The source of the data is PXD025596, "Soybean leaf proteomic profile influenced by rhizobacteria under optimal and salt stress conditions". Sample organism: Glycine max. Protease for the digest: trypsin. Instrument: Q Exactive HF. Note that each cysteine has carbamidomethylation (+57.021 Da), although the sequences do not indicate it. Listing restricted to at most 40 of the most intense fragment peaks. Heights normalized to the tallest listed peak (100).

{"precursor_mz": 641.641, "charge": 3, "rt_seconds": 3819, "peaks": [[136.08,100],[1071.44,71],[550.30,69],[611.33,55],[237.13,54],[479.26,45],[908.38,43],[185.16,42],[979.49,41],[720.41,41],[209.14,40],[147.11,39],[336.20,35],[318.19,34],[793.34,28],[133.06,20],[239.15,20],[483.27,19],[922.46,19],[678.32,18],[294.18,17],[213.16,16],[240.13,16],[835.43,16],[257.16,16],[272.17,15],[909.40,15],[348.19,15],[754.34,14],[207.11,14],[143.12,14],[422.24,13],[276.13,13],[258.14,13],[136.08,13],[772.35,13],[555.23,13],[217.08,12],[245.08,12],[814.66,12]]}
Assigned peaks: y_5 (550.30); y_4 (479.26); y_10 (979.49); y_7 (720.41); y_1 (147.11); b_2-H2O (239.15); y_9 (922.46); y_4^2+ (240.13); y_8 (835.43); b_2 (257.16); b_7-H2O (754.34); y_3 (422.24); AGF internal (276.13); y_2-NH3 (258.14); b_7 (772.35); b_5-NH3 (555.23)
Peptide: QKAEDEAATGSDGIAGFQK
Est. probability: 99%
Mods: none | Formula: C80H127N23O32 | Calculated mass: 1921.9017 Da | Explained intensity: 36% | Bonds covered: 10 of 18 | Source protein: Calnexin homolog (LOC100802236, I1JXS7) | Position in protein: 422-440 | Measured neutral mass: 1921.901 Da | Order not shown by the fragments: Q1-K2, A3-A7, A8-T9, G13-I14, F17-Q18